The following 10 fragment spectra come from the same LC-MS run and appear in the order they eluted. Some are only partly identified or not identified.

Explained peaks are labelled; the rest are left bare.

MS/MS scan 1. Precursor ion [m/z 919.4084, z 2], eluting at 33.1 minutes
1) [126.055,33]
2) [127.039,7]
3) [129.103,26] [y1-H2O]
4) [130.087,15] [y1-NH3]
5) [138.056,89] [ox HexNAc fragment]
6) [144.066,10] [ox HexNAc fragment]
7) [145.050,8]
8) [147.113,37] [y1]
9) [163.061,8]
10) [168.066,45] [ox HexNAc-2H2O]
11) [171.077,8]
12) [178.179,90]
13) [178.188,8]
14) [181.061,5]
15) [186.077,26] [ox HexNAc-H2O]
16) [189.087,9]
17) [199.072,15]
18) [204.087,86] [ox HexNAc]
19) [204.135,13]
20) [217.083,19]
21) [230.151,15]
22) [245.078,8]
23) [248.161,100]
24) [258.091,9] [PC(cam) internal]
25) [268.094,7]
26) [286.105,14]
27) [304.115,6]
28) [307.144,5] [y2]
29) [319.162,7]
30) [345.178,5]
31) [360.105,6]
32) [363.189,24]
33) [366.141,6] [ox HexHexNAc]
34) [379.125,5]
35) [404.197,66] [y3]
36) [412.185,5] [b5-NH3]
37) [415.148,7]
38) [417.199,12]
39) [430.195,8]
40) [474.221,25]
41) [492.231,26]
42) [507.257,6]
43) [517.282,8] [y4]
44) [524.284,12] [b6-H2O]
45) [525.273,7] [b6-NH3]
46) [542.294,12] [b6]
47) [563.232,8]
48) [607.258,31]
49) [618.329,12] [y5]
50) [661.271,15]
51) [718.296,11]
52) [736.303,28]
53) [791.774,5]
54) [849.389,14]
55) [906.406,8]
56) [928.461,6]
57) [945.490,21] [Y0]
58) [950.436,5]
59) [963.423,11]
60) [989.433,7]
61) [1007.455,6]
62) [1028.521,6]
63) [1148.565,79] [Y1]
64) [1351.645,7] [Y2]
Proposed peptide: GGN(HexNAc2Hex3)VTLPC(cam)K
ID confidence: 0.90
Molecular formula: C73H124N14O38S

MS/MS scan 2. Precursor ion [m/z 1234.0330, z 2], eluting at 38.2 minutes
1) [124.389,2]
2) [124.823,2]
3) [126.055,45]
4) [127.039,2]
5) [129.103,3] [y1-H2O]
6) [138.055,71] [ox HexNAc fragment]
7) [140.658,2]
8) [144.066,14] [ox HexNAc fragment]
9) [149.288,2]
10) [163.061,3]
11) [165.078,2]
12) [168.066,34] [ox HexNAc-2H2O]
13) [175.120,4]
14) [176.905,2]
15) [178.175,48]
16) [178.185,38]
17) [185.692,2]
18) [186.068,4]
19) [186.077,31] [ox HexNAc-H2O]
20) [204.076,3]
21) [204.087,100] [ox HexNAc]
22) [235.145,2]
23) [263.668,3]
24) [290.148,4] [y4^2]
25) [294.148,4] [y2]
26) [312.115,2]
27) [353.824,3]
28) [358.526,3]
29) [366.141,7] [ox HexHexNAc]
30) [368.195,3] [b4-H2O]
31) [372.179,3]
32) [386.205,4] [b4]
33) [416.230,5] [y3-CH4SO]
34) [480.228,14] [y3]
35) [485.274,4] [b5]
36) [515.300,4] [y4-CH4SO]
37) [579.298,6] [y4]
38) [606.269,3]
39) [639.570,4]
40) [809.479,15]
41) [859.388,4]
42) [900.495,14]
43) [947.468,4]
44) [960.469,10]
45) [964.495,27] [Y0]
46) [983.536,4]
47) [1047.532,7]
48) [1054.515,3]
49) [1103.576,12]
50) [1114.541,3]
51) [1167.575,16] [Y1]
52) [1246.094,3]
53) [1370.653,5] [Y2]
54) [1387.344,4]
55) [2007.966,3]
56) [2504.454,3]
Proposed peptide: N(HexNAc5Hex3)ATVVWM(ox)K picked at isotope +1
ID confidence: 0.90
Molecular formula: C101H164N16O52S

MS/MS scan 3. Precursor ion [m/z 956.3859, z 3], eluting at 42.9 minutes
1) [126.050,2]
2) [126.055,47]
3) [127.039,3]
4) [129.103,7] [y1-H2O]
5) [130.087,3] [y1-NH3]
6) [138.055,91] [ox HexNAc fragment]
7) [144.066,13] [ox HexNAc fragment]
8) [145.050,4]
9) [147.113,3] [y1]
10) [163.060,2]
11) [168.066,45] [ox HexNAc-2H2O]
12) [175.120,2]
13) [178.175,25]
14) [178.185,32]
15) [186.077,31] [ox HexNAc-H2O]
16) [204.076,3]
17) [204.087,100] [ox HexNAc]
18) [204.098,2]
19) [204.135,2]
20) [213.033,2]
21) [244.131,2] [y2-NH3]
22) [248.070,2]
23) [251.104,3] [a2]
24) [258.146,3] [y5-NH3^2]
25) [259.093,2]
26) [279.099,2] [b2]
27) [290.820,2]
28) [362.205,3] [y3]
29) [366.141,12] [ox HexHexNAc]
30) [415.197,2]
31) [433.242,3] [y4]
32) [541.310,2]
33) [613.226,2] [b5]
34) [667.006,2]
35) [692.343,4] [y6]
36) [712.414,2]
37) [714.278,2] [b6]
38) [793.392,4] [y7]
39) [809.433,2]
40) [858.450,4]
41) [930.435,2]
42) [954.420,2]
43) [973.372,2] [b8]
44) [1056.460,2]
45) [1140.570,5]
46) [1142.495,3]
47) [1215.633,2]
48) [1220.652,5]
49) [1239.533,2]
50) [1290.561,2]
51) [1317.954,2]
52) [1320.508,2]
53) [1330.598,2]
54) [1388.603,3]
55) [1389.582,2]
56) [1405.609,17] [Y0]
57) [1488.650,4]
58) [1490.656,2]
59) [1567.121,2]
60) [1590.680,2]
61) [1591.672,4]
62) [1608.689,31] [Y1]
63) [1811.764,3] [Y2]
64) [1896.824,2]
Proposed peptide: DYGN(HexNAc4Hex4)YTC(cam)VATNK picked at isotope +1
ID confidence: 0.90
Molecular formula: C115H180N20O62S

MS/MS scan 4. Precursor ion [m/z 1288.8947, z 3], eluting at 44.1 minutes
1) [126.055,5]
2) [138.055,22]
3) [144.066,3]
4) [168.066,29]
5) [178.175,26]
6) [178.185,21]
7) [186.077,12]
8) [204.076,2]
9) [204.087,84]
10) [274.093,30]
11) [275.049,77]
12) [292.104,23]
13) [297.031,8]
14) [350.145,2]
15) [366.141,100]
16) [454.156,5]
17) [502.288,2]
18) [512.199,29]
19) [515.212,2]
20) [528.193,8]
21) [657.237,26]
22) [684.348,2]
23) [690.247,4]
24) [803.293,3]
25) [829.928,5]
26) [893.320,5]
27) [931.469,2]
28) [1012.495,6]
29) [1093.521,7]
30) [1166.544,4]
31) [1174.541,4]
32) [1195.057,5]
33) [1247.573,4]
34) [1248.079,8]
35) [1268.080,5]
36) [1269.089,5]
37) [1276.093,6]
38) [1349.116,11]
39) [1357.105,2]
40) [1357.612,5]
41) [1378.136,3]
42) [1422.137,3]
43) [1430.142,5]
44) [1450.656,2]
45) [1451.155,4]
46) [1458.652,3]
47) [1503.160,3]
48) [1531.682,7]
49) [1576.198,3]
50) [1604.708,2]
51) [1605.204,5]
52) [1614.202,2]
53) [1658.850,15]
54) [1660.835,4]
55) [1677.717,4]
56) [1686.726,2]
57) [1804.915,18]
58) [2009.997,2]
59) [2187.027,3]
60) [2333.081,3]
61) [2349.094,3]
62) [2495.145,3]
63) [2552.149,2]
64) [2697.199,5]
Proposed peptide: unassigned

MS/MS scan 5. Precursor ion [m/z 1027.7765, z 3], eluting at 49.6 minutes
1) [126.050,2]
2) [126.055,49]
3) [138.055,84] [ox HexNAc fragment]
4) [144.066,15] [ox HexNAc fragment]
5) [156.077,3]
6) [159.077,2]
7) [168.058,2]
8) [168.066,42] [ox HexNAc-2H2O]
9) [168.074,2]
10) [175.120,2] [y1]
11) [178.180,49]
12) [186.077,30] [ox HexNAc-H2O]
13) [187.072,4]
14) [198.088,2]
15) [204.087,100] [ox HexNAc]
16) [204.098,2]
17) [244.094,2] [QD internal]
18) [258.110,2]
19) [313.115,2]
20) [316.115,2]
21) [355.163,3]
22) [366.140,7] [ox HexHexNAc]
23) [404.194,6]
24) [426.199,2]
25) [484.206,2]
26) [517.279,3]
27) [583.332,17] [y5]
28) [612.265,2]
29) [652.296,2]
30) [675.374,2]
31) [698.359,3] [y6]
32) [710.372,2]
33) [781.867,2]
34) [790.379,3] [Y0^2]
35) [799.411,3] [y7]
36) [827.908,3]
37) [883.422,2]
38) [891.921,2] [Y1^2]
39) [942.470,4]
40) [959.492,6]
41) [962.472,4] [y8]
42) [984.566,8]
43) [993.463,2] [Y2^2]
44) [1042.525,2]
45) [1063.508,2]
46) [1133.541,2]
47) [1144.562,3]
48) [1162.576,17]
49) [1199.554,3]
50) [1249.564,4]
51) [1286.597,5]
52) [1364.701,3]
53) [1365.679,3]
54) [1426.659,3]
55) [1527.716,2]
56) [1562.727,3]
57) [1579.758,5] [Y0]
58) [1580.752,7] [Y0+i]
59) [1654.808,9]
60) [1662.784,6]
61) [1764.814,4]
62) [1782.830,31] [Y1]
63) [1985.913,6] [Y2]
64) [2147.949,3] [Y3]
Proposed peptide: IQDFN(HexNAc5Hex3)YTDHTLGR
ID confidence: 0.90
Molecular formula: C127H197N25O63

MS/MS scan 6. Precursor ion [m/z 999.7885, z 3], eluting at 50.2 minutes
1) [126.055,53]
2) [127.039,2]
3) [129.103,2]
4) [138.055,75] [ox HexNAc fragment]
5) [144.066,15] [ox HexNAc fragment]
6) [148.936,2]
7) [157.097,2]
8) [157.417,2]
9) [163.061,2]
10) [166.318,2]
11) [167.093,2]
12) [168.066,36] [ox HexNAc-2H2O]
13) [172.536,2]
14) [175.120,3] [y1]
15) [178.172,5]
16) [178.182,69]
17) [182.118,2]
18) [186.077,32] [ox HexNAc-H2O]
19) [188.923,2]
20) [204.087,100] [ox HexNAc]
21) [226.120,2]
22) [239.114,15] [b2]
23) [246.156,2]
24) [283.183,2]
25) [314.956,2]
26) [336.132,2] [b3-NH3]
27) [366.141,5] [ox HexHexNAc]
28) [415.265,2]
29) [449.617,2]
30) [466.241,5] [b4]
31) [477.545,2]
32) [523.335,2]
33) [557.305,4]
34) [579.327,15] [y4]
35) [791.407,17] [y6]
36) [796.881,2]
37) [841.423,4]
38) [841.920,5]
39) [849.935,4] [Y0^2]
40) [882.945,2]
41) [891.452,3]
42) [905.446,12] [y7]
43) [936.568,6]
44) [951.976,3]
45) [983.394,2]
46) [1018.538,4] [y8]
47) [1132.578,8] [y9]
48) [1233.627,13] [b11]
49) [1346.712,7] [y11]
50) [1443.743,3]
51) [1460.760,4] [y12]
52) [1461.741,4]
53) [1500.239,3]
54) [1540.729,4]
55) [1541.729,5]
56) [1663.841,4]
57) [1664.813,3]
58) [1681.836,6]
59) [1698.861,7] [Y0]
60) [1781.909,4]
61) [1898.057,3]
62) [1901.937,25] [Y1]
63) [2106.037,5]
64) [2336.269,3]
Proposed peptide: THN(HexNAc4Hex3)LTNLNPDLQYR
ID confidence: 0.90
Molecular formula: C123H197N27O59

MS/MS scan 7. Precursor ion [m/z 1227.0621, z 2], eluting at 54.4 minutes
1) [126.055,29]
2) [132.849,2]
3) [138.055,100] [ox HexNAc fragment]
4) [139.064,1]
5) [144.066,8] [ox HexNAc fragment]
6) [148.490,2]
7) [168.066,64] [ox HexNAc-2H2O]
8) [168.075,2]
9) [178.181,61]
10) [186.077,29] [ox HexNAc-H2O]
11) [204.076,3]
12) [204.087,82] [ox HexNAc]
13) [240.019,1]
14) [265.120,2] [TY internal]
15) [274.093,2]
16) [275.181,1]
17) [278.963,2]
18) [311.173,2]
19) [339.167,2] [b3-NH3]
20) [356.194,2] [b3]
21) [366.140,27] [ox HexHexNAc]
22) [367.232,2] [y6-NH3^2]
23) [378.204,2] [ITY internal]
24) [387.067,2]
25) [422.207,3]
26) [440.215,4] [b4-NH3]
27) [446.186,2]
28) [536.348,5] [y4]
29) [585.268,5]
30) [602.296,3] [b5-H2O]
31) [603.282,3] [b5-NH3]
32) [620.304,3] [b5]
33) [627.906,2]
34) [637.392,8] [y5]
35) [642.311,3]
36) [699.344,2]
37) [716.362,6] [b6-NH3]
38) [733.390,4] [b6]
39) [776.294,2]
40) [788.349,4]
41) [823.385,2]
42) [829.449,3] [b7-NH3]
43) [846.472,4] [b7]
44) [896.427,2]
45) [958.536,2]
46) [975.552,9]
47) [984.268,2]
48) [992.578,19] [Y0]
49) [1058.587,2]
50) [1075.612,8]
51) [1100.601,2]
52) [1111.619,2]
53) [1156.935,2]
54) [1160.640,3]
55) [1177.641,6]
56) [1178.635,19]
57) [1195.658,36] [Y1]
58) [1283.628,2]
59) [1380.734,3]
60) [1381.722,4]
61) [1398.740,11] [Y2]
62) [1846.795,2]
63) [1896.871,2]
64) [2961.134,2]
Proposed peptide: QN(HexNAc4Hex4)ITYLLK
ID confidence: 0.90
Molecular formula: C102H169N15O53

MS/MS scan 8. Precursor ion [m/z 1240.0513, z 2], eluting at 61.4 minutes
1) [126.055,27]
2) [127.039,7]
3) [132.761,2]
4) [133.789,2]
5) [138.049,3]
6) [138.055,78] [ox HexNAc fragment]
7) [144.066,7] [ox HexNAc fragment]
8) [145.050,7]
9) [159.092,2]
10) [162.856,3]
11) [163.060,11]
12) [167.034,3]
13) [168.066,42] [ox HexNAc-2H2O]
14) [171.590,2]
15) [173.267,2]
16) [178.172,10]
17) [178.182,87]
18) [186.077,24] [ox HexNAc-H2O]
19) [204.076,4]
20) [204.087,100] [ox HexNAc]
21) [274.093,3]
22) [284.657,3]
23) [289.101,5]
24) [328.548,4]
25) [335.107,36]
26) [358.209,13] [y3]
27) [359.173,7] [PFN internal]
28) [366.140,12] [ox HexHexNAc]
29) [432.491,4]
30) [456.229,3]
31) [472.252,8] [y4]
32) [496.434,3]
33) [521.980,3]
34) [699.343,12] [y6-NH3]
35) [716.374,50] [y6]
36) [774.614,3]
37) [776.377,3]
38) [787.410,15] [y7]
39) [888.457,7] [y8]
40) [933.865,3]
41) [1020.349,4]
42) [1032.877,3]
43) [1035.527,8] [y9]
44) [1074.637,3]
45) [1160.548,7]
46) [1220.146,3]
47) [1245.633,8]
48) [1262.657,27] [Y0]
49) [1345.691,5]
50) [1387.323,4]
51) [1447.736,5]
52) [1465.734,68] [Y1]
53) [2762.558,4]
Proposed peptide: INFTAPFNPNK plus an N-glycan near 1216 Da; its composition is open
ID confidence: 0.90

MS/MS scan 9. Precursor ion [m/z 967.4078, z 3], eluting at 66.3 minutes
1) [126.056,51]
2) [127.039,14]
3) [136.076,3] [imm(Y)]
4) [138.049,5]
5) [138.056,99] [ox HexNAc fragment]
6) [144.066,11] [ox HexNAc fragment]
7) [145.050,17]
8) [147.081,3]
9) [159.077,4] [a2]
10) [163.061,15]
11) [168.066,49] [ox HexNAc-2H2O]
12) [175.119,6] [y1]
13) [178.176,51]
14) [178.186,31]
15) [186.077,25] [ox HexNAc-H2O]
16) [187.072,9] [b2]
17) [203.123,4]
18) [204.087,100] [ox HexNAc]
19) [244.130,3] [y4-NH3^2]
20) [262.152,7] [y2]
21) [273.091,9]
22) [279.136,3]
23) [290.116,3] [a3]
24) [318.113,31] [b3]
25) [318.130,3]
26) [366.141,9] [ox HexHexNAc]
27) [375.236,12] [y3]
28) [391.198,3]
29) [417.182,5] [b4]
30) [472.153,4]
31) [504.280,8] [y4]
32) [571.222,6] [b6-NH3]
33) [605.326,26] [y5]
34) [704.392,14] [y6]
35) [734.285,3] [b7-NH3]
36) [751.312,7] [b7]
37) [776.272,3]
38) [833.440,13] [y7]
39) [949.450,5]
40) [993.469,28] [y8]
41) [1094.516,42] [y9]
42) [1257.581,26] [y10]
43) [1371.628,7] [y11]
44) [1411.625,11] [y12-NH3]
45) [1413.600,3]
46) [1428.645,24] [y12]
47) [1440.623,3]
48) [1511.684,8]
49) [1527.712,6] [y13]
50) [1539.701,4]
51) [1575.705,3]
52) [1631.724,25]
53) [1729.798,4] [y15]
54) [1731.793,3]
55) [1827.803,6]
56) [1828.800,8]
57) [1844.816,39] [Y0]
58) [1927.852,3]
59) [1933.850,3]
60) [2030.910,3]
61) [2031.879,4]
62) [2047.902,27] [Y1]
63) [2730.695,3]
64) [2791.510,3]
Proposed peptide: DAMVGN(HexNAc2Hex4)YTC(cam)EVTELSR picked at isotope +1
ID confidence: 0.90
Molecular formula: C115H187N23O59S2

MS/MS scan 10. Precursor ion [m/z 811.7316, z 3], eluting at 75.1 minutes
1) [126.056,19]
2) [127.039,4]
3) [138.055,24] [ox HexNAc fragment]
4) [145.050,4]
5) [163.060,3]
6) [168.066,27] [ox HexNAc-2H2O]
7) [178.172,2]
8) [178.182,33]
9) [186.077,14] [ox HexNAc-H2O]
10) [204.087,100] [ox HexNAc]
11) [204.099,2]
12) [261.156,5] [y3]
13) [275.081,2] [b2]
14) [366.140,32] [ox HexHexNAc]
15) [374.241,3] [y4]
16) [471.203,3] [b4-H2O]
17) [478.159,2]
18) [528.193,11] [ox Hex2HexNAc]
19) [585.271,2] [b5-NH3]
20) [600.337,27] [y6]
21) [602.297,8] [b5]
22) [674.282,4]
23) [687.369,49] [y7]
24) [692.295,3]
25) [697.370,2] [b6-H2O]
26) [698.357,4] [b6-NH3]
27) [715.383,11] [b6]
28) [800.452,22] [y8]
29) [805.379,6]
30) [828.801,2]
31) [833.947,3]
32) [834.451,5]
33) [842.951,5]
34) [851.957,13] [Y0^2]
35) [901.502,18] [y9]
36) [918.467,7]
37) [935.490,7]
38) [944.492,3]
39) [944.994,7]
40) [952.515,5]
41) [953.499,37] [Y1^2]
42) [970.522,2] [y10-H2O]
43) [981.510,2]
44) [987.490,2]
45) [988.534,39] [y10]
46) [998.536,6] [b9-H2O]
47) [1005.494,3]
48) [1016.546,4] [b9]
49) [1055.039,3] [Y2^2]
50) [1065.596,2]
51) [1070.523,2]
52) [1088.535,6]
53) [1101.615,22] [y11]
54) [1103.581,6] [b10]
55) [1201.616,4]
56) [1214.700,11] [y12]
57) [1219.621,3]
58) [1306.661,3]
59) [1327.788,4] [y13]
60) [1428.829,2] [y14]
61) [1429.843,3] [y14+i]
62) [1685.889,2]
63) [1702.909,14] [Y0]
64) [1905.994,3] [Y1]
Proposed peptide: N(HexNAc2Hex2)C(cam)TLLLSTLSPELGGK
ID confidence: 0.90
Molecular formula: C101H173N21O45S

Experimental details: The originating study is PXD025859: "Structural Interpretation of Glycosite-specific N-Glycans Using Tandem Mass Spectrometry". The protease here was trypsin. MS instrument: Orbitrap Fusion Lumos | fragmentation: HCD.